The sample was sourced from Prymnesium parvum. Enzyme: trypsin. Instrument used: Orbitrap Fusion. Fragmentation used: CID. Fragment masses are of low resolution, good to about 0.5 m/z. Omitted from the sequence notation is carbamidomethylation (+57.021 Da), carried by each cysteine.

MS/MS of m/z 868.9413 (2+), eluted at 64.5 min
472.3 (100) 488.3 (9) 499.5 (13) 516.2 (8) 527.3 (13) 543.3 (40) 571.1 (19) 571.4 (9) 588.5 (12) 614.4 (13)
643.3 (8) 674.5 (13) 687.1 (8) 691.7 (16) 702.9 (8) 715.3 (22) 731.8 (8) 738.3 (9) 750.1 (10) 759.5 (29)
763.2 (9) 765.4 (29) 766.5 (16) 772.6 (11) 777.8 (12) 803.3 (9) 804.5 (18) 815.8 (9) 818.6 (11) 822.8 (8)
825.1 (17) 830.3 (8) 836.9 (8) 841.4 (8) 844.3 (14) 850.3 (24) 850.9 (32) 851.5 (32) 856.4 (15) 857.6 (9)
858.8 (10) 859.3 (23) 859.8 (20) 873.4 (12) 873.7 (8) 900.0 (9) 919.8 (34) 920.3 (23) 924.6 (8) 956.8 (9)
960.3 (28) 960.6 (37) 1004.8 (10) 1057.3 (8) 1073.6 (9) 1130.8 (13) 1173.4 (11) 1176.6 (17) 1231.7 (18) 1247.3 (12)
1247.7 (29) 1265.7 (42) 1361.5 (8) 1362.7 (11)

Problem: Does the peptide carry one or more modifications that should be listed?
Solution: No, none to report.

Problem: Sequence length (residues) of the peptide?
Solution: 18 residues.

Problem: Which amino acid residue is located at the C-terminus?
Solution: R = arginine.

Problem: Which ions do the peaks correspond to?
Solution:
y4 472.3
b5-H2O 488.3
y5 543.3
y6 614.4
y7 715.3
y8 772.6
y17++ 818.6
y9-NH3 856.4
y9-NH3 isotope 857.6
parent-H2O++ 859.8
y9 873.4
y10 960.6
y11 1073.6
y12 1130.8
b13-H2O 1176.6
y13 1231.7
b14-H2O 1247.7
b14 1265.7
y14 or b15 1362.7

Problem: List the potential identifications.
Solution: TTATMTGISTGTAAPISR (firm, 99%)

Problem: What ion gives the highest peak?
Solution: m/z 472.3 = y4; the last 4 residues (PISR), charge 1+.

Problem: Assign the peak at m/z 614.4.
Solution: You are looking at y6 at m/z 614.4, which corresponds to the last 6 residues (AAPISR), charge 1+.

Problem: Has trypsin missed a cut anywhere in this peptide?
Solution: No.

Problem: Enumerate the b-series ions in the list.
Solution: b14.